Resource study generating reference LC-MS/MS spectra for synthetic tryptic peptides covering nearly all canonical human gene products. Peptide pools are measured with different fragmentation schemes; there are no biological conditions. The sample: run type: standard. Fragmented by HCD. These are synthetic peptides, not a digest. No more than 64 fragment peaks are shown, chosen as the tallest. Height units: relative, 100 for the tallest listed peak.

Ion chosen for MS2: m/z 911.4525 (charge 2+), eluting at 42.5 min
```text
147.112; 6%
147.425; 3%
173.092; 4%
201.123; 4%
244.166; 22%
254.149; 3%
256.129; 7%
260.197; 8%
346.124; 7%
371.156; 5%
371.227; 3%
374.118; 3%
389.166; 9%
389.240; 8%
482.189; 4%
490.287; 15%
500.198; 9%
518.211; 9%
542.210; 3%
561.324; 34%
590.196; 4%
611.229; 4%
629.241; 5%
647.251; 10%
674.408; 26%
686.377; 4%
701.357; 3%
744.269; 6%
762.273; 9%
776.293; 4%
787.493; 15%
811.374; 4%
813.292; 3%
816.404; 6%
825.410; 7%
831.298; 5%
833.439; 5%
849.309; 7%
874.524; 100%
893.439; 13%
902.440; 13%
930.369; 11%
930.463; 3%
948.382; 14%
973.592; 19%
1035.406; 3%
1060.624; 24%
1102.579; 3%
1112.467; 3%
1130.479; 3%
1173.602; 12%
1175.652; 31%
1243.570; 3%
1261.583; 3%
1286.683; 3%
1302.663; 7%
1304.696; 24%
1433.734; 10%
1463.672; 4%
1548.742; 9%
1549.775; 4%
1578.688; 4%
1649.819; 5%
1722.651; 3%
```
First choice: ATTDEEDSVSIIATEIK - 0.99
Chemical formula: C76H128N18O33
Calculated monoisotopic mass: 1820.8891 Da
Mass error: +0.7 ppm
Explained intensity: 79%
Bonds covered: 14 of 16
Order not fixed by the main ion series: A1-T2, T3-D4
Fragment annotation: y1 147.112; b2 173.092; int. SI 201.123; b3-H2O 256.129; y2 260.197; int. TDE 346.124; b4-H2O 371.156; y3-H2O 371.227; int. DEE 374.118; b4 389.166; y3 389.240; y4 490.287; b5-H2O 500.198; b5 518.211; y5 561.324; b6-H2O 629.241; b6 647.251; y6 674.408; b7-H2O 744.269; b7 762.273; y7 787.493; y15-H2O^2 816.404; y15^2 825.410; b8-H2O 831.298; b8 849.309; y8 874.524; precursor-H2O^2 902.440; b9-H2O 930.369; b9 948.382; y9 973.592; b10 1035.406; y10 1060.624; b11-H2O 1130.479; y11 1175.652; b12-H2O 1243.570; b12 1261.583; y12-H2O 1286.683; y12 1304.696; y13 1433.734; y15 1649.819